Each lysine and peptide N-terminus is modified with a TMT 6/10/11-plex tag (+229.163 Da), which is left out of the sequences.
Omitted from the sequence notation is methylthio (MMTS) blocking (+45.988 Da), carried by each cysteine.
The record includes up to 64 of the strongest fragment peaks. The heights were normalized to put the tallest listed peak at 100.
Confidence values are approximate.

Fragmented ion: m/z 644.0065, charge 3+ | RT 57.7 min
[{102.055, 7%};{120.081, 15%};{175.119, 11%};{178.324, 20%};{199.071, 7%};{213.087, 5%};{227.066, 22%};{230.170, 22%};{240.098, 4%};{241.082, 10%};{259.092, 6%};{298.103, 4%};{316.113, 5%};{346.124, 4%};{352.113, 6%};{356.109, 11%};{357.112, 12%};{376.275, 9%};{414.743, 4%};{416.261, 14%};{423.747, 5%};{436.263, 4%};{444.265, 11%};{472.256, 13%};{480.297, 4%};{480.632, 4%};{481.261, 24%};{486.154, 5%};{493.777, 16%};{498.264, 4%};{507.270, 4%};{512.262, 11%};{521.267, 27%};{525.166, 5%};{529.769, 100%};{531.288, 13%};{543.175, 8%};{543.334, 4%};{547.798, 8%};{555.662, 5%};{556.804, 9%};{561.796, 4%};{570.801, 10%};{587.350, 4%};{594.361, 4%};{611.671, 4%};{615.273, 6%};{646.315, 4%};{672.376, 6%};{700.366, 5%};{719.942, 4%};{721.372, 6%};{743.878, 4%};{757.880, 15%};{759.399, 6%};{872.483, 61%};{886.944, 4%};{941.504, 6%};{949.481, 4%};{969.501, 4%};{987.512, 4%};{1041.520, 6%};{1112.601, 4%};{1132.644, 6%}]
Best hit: VDVERDN(deam)LIDDLQR 99%
Molecular formula: C78[13C]4H137N22[15N]O30 | Theoretical neutral mass: 1929.0006 Da | Share of listed intensity explained: 46% | Backbone bonds with an ion: 11 of 13 | Protein match: Desmin (Des, P31001) | Measured neutral mass: 1928.998 Da
Interpreted peaks: imm. E = 102.055 | y1 = 175.119 | whole tag = 230.170 | b5^2 = 414.743 | y3 = 416.261 | b2 = 444.265 | b6^2 = 472.256 | b7^2 = 529.769 | y4 = 531.288 | b3 = 543.334 | y5 = 646.315 | b4 = 672.376 | b10^2 = 700.366 | y12^2 = 743.878 | b11^2 = 757.880 | y6 = 759.399 | y7 = 872.483 | y8-H2O = 969.501 | y8 = 987.512

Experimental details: This sample is of Mus musculus origin. Tissue proteins extracted, trypsin digested, TMT 10-plex labeled and pooled; acetyl-lysine immunoaffinity enrichment, then TiO2 phosphopeptide enrichment of flow-through; 2D nanoLC-MS/MS on Dionex UltiMate 3000 with Orbitrap Fusion Lumos, MS2 quantification. Sample conditions: strain: C57BL/6J; material: quadriceps muscle; extract: TiO2 phosphopeptide enrichment (acetyl-lysine flow-through); sex: male; mixed groups: young, aged, aged + Corylin, pooled reference. Digest: trypsin. Instrument of acquisition: Orbitrap Fusion Lumos.